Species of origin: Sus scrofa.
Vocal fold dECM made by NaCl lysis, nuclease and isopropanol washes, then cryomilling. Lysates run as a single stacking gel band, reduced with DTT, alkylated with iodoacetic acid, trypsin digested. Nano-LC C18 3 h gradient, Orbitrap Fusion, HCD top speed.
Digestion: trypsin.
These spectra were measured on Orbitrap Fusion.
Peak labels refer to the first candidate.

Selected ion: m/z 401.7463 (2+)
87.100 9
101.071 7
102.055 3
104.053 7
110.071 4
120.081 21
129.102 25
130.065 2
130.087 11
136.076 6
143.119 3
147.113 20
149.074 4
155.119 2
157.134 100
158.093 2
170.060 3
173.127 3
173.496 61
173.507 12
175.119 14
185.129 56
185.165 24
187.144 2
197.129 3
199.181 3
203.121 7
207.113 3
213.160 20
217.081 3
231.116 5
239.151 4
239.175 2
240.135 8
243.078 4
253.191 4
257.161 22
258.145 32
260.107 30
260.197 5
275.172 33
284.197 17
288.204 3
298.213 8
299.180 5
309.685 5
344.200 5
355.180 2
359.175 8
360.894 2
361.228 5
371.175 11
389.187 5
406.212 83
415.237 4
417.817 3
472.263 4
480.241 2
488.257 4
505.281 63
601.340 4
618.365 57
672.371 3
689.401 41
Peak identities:
- immonium Q, 101.071
- immonium M, 104.053
- y1-H2O, 129.102
- y1-NH3, 130.087
- y1, 147.113
- a2, 157.134
- b2, 185.129
- internal IV-CO, 185.165
- internal VM-CO, 203.121
- internal IV, 213.160
- internal VM, 231.116
- y2-H2O, 257.161
- y2-NH3, 258.145
- internal MQ, 260.107
- y2, 275.172
- internal AIV, 284.197
- b3, 298.213
- y5²⁺, 309.685
- internal IVM, 344.200
- internal VMQ, 359.175
- y3-NH3, 389.187
- y3, 406.212
- internal AIVM, 415.237
- y4-NH3, 488.257
- y4, 505.281
- y5-NH3, 601.340
- y5, 618.365
- y6-NH3, 672.371
- y6, 689.401
Possible peptides:
- LAIVMQK (0.99)
Modifications: none
Calculated mass: 801.4782 Da
Matched intensity: 76%
Bond coverage: 6 of 6
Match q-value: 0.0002
Measured neutral mass: 801.478 Da
Order taken from the database: none